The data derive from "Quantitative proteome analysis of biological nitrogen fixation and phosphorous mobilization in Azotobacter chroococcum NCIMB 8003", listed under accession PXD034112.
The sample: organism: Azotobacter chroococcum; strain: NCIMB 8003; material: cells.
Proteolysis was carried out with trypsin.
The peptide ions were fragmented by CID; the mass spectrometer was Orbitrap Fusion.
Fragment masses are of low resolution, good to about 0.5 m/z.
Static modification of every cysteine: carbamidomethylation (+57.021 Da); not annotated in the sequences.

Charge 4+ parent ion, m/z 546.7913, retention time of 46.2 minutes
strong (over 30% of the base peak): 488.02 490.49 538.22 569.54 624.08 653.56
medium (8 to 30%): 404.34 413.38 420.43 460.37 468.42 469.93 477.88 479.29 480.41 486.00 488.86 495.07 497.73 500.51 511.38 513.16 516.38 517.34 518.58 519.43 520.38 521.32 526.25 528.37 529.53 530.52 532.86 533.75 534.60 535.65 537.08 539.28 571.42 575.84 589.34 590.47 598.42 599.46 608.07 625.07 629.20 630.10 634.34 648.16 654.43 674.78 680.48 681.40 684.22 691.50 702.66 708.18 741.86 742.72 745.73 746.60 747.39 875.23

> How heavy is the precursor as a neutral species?
Mass (neutral) 2183.136 Da, computed as (m/z − 1.00728) × 4.

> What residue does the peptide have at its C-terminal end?
Arginine [R].

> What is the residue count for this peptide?
It has 18 residues.

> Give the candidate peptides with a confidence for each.
LLHDSKMIYEDHLEAITR, very high, 99%

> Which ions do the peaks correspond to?
- 653.56: y16 3+
- 624.08: y10 2+
- 569.54: y14 3+
- 479.29: b4
- 460.37: y4
- 589.34: y5
- 680.48: y11 2+
- 741.86: b12 2+
- 480.41: b4 iso1
- 590.47: y5 iso1

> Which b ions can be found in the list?
b4 and b12.

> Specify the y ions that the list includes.
y4, y5, y10, y11, y14 and y16.

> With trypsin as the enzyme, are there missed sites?
1, on the C-terminal side of K6.